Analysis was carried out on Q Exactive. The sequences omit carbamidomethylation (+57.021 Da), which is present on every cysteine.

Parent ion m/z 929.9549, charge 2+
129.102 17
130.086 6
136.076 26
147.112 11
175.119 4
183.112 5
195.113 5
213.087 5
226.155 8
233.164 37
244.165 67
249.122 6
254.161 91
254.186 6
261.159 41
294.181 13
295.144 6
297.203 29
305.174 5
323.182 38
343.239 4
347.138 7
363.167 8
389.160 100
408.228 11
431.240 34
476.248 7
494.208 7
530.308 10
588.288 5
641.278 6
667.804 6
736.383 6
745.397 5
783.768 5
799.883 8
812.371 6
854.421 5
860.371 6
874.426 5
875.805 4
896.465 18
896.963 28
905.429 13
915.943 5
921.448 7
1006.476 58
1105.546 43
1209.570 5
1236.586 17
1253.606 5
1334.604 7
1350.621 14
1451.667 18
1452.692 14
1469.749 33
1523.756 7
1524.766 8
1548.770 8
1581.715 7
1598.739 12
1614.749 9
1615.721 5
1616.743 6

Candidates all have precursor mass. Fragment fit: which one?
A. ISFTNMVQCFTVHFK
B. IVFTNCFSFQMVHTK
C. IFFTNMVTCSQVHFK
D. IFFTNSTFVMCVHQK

Choose C, IFFTNMVTCSQVHFK. How many b and y ions does each candidate match? 5 for A, 1 for B, 15 for C and 8 for D.

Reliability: very high
Assignments: 129.102: y1-H2O; 130.086: y1-NH3; 147.112: y1; 233.164: a2; 261.159: b2; 294.181: y2; 347.138: internal-TNM; 363.167: internal-FTN; 408.228: b3; 431.240: y3; 494.208: internal-FTNM; 530.308: y4; 745.397: y6; 799.883: y13++; 905.429: y7; 921.448: parent-NH3++; 1006.476: y8; 1105.546: y9; 1236.586: y10; 1350.621: y11; 1451.667: y12; 1452.692: y12 iso1; 1581.715: y13-NH3; 1598.739: y13